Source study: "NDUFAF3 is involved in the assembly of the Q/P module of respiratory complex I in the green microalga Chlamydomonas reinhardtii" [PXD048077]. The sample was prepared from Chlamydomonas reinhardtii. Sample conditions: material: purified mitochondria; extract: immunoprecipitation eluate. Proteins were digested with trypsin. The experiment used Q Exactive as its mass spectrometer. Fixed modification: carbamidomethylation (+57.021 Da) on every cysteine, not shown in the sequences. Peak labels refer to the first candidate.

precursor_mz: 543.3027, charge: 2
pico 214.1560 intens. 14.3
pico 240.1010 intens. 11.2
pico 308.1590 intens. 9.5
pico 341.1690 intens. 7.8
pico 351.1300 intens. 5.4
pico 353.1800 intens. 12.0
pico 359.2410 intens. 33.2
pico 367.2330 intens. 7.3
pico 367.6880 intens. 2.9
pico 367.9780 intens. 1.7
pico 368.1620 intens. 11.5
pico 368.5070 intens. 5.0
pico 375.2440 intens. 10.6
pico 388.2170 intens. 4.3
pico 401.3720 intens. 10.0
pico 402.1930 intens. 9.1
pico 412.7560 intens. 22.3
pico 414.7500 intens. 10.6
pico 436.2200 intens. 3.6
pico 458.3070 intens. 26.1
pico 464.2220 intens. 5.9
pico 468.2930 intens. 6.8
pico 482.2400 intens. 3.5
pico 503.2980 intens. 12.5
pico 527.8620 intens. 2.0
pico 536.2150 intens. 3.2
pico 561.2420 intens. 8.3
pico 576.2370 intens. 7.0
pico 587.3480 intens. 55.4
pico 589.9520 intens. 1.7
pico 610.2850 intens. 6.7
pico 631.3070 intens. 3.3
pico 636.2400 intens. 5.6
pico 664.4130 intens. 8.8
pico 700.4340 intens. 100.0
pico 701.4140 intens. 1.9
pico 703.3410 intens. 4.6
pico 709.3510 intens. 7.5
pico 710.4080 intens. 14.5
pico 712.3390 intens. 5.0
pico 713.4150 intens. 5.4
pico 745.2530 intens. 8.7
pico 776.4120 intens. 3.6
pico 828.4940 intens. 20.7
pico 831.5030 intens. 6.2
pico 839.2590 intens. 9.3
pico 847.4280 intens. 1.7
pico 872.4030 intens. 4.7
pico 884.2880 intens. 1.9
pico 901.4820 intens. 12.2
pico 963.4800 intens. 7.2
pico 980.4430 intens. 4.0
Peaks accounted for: 700.4340 (y6) | 587.3480 (y5) | 359.2410 (y3) | 458.3070 (y4) | 828.4940 (y7) | 240.1010 (b2-H2O) | 414.7500 (y7²⁺) | 709.3510 (b6-H2O) | 610.2850 (b5-H2O)
First choice: EQQLEVIAR (prob. 99%)
Theoretical neutral mass: 1084.5877 Da | Error: +2.9 ppm | Share of listed intensity explained: 48% | Cleavages seen: 5 of 8 | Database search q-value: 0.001 | Order not shown by the fragments: E1-Q2, I7-R9